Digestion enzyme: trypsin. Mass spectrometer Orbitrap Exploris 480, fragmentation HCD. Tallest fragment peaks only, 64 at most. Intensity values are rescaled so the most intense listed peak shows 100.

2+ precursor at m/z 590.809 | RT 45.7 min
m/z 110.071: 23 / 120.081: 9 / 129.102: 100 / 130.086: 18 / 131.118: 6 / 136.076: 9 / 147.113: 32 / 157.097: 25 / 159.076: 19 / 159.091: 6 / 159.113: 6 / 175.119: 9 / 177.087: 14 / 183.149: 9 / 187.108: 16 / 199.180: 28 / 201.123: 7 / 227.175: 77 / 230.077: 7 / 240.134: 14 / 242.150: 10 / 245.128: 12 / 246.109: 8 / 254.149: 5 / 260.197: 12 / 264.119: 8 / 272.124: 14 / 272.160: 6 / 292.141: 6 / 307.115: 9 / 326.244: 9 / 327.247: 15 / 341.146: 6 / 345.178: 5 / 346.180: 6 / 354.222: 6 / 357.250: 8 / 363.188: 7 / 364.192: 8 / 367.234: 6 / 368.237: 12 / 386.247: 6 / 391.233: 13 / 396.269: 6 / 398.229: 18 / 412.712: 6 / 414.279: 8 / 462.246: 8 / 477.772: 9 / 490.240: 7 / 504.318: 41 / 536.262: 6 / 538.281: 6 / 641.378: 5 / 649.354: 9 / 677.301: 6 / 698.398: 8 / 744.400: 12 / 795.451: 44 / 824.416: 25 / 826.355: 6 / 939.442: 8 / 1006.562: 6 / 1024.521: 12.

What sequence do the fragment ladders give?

The precursor at m/z 590.809, charge 2+, has a neutral mass of 1179.603 Da.

y series, C-terminal residue first, counted from water plus a proton (19.018):
y1 147.113: +128.095 = K
y2 260.197: +113.084 = L/I
y4 504.318: +244.121 = a gap (could be F + P, or L/I + M, in either order)
y5 641.378: +137.060 = H
y6 698.398: +57.020 = G
y7 795.451: +97.053 = P
y9 1024.521: +229.070 = a gap (could be D + N, in either order)
Beyond the last y ion, up to the whole peptide (MH+): 156.09 = a gap (could be R, or G + V, in either order)

b ions, from the N-terminus, starting at a proton (1.007):
b? 157.097: +156.090 = a gap (could be R, or G + V, in either order)
b? 272.124: +115.027 = D
b? 677.301: +405.177 = residues not identified by this step

b 272.124 plus y 795.451 differs from the neutral mass plus two protons by 114.04 = N

Result: [gap 156.090]DNPGH[gap 244.121]LK, incomplete where a mass is shown. Read L as L or I.

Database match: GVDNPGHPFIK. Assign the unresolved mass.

GV weighs 156.090, for the gap of 156.090.
PF weighs 244.121, for the gap of 244.121.
Calculated mass 1179.604 Da; observed 1179.603 Da.

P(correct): 99%
Peak labels:
ion	m/z
a2	129.102
y7	795.451
y4	504.318
y1	147.113
b2	157.097
immonium H	110.071
y7++	398.229
y1-NH3	130.086
b3	272.124
y9	1024.521
int. PF	245.128
y2	260.197
immonium F	120.081
y6	698.398
int. DN	230.077
int. PGHPF	536.262
b7	677.301
int. PGH	292.141
y5	641.378